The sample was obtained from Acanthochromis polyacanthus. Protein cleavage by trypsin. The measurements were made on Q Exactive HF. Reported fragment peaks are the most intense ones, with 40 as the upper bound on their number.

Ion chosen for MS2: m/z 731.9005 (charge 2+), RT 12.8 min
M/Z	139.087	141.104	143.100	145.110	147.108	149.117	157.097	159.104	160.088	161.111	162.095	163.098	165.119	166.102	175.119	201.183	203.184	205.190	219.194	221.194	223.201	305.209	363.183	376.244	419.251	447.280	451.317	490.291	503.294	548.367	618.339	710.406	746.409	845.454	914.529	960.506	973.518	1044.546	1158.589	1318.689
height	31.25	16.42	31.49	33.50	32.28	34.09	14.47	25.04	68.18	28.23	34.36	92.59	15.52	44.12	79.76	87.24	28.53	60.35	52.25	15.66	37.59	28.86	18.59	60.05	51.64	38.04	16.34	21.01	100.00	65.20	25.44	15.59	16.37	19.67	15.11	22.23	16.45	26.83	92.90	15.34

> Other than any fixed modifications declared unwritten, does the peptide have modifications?
Yes. The peptide carries the following: an iTRAQ 8-plex tag on the N-terminus.

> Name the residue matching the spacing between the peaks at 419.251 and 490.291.
Spacing 71.040 -> alanine (A), residue mass 71.037.

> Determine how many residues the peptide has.
10 residues.

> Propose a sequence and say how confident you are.
(+304.21)-NAQQVDSQLR
P(correct): 99%
Alternative assignments: -

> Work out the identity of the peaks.
175.12 [y1], 419.25 [b1], 490.29 [b2], 503.29 [y4], 746.41 [b4], 845.45 [y7], 960.51 [b6], 973.52 [y8], 1044.55 [y9]

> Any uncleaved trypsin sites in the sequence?
No.